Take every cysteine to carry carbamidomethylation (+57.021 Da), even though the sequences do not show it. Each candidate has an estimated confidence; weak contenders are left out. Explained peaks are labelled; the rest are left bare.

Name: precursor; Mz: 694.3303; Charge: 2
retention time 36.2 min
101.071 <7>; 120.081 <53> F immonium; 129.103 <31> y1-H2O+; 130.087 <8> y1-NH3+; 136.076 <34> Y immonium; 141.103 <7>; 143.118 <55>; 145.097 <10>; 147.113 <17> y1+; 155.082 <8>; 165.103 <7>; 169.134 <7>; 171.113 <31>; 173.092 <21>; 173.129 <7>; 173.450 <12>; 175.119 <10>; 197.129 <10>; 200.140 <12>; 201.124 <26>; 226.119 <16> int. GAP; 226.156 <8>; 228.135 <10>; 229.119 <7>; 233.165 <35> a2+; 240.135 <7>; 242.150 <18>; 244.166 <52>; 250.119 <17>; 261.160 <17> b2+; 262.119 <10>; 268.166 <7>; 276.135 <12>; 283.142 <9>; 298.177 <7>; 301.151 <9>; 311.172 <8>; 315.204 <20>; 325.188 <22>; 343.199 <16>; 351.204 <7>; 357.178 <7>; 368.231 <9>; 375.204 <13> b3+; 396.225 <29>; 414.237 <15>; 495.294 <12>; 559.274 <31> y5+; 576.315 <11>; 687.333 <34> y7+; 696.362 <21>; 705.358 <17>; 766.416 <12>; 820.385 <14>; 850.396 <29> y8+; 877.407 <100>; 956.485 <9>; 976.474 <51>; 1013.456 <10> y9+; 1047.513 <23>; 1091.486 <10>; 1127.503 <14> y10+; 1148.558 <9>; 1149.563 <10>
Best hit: LFNYYGAPDAEK
ID confidence: 99%
Also possible: none
Modified residues: none | Formula: C65H90N14O20 | Calculated monoisotopic mass: 1386.6456 Da | Precursor mass error: +0.3 ppm | Share of listed intensity explained: 29% | Bond coverage: 6 of 11 | Observed mass: 1386.646 Da | Order taken from the database: L1-F2, G6-A7, P8-E11

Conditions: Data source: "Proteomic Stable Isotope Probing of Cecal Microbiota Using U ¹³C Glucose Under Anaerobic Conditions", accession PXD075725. Conditions of this sample: organism: mouse cecal microbiota; treatment: 100% U-13C glucose labelling; medium: deoxygenated M9 medium with 0.3 g/L sodium thioglycolate; setting: anaerobic incubation. Proteolytic enzyme: trypsin. Which instrument and fragmentation? Orbitrap Fusion Lumos and HCD.